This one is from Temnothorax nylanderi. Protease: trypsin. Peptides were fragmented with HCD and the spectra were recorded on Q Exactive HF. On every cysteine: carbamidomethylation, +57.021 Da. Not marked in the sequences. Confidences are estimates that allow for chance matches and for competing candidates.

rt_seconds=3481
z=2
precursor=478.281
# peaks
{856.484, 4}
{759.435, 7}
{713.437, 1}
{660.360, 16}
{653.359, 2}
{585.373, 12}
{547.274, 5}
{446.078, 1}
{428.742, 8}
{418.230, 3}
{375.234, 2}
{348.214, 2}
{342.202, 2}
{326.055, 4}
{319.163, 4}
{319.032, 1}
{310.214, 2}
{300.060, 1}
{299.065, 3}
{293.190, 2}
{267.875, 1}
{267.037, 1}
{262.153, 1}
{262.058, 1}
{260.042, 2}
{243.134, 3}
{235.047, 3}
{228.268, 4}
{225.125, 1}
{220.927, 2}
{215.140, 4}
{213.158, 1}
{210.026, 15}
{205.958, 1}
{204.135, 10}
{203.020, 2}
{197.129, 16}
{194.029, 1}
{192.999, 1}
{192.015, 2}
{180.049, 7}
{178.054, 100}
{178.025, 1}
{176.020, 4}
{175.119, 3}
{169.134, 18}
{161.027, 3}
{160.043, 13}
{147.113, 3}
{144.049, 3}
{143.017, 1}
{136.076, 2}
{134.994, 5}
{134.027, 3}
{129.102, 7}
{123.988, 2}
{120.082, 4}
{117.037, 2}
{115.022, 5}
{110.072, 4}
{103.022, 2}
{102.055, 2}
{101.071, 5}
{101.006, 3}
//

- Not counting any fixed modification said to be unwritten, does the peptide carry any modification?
  None.

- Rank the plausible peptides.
  * VPVLEVDGK	0.90

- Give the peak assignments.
  102.06 immonium E, 129.10 y1-H2O, 147.11 y1, 169.13 a2, 197.13 b2, 204.14 y2, 310.21 int. PVL, 319.16 y3, 342.20 int. VLE, 418.23 y4, 428.74 y8++, 547.27 y5, 660.36 y6, 759.44 y7, 856.48 y8

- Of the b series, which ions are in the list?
  b2.

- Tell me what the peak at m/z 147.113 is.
  The ion y1 gives the peak at m/z 147.113; it corresponds to the last residue (K), charge 1+.

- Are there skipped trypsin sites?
  None present.

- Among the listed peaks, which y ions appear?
  y1, y2, y3, y4, y5, y6, y7 and y8.